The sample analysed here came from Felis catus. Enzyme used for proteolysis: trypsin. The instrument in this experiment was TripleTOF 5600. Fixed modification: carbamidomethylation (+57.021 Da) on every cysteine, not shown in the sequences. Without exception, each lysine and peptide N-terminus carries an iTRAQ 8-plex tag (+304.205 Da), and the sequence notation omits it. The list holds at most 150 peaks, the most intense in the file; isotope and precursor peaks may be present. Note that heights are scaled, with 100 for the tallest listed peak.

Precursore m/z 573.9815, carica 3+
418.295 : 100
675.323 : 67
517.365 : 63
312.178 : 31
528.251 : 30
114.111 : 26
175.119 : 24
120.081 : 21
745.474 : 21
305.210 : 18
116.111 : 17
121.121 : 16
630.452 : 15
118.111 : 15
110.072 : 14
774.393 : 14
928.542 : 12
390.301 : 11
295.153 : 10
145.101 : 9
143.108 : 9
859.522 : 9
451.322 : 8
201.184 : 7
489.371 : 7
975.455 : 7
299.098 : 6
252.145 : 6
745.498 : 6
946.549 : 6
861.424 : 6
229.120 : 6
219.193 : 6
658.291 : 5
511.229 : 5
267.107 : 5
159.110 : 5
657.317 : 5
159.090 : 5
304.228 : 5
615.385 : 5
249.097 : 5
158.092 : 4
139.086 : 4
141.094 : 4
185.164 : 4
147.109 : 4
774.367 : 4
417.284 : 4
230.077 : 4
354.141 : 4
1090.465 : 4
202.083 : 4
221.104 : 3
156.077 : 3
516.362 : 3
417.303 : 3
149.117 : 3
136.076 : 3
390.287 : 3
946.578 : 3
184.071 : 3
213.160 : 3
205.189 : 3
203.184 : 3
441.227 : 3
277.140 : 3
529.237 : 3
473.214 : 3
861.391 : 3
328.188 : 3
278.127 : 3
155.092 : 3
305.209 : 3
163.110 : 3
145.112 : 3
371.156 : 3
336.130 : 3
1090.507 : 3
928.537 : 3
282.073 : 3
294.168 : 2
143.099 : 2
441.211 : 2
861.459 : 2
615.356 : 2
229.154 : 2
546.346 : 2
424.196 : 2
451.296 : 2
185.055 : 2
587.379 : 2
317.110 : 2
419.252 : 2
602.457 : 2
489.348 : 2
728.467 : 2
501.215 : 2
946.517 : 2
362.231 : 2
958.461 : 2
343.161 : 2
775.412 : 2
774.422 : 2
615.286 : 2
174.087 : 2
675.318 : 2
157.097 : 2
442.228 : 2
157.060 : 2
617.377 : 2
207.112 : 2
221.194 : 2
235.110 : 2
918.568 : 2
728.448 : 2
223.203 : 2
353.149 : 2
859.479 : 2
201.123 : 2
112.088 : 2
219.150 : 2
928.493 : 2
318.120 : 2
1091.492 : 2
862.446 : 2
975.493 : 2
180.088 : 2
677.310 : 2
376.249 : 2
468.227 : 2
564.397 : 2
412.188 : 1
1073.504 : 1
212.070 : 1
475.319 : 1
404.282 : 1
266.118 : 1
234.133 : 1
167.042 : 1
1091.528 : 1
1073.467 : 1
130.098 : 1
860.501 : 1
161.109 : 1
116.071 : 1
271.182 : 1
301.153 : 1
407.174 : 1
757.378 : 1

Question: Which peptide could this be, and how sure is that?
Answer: IVLDNSVFSEHR, probability 0.99

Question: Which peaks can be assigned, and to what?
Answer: 110.072 = immonium H; 112.088 = immonium R-NH3; 114.111 = reporter ion; 116.111 = reporter ion; 118.111 = reporter ion; 121.121 = reporter ion; 158.092 = y1-NH3; 174.087 = int NS-CO; 175.119 = y1; 184.071 = int NS-H2O; 185.164 = int VL-CO; 201.123 = int LD-CO; 202.083 = int NS; 207.112 = int FS-CO; 213.160 = int VL; 229.120 = int LD; 230.077 = int DN; 235.110 = int FS; 249.097 = int EH-H2O; 267.107 = int EH; 294.168 = y2-H2O; 295.153 = y2-NH3; 299.098 = int DNS-H2O; 301.153 = int NSV; 312.178 = y2; 317.110 = int DNS; 328.188 = int VLD; 336.130 = int SEH-H2O; 343.161 = int LDN; 354.141 = int SEH; 390.301 = a1; 418.295 = b1; 424.196 = y3-NH3; 441.227 = y3; 442.228 = int VLDN; 489.371 = a2; 511.229 = y4-NH3; 517.365 = b2; 528.251 = y4; 602.457 = a3; 630.452 = b3; 657.317 = y5-H2O; 658.291 = y5-NH3; 675.323 = y5; 745.474 = b4; 757.378 = y6-NH3; 774.393 = y6; 859.522 = b5; 861.424 = y7; 928.542 = b6-H2O; 946.549 = b6; 975.455 = y8; 1073.467 = y9-NH3; 1090.507 = y9

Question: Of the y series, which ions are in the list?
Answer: y1, y2, y3, y4, y5, y6, y7, y8 and y9.

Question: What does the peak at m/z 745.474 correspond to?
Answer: The m/z 745.474 peak is b4, meaning the first 4 residues (IVLD), charge 1+.

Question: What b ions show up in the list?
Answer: b1, b2, b3, b4, b5 and b6.